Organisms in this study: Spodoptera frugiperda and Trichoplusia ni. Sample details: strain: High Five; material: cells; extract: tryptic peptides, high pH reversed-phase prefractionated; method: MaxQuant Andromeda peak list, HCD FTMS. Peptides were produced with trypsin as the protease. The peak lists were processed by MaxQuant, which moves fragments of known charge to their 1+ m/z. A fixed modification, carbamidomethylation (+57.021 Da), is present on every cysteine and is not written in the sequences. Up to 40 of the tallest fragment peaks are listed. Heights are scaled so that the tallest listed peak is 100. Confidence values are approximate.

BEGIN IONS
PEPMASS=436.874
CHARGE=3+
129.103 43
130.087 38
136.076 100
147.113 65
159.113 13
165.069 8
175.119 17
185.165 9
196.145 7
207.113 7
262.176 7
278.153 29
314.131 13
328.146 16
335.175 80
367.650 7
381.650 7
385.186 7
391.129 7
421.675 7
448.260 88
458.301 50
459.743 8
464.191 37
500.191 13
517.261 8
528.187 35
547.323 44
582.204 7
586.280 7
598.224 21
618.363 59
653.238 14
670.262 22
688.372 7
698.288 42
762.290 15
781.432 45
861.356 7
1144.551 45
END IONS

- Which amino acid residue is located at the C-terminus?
  Lysine (K).

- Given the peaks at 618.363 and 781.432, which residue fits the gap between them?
  Measured gap 163.069 versus residue mass 163.063: a match to tyrosine (Y).

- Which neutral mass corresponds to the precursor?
  1307.600 Da [(m/z − 1.00728) × 3].

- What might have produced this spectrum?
  M[+15.9949]QDHYAVLGMK, secure

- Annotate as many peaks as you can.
  136.08 immonium Y
448.26 y4
335.18 y3
147.11 y1
618.36 y6
781.43 y7
1144.55 y10-NH3
547.32 y5
129.10 y1-H2O
698.29 b6-CH4SO
130.09 y1-NH3
464.19 b4-CH4SO
528.19 b4
278.15 y2
762.29 b6
500.19 a4
517.26 y9++
459.74 y8++
391.13 b3
381.65 b6++
861.36 b7

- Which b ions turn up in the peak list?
  b3, b4, b6 and b7.